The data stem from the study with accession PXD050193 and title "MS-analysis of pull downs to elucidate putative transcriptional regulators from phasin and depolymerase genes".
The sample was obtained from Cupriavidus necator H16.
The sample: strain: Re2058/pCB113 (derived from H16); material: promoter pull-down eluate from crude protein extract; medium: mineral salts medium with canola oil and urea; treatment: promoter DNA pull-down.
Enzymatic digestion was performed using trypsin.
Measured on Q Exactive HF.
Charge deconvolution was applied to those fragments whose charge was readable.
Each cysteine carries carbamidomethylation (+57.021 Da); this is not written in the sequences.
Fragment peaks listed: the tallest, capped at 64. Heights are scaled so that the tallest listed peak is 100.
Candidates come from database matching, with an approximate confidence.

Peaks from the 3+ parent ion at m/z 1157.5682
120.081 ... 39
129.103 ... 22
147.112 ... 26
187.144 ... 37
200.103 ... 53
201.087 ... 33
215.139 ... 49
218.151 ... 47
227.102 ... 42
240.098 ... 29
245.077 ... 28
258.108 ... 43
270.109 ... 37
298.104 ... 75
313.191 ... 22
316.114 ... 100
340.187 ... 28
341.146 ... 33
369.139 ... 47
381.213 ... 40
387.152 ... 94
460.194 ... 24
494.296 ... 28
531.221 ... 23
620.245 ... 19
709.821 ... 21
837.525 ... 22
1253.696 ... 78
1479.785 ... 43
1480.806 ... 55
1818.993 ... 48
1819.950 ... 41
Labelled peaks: 120.081 [Imm-F] | 129.103 [y1-H2O] | 147.112 [y1] | 200.103 [int QA] | 201.087 [int AE] | 218.151 [y2] | 227.102 [int PE] | 240.098 [int QE-H2O] | 245.077 [b2] | 258.108 [int QE] | 298.104 [b3-H2O] | 316.114 [b3] | 340.187 [int PEL] | 369.139 [b4-H2O] | 381.213 [y3] | 387.152 [b4] | 494.296 [y4] | 1253.696 [y11] | 1479.785 [y13] | 1818.993 [y16]
Candidate: EDAAIQAFAEMAQEFPELPEPHNNLALLYAK - 90%
Precursor mass error: -1.0 ppm | Cleavages seen: 10 of 30 | Source protein: TPR repeat (H16_A1220, Q0KCB0) | Location: 111-141 | Protein's organism: Cupriavidus necator | Neutral mass: 3469.683 Da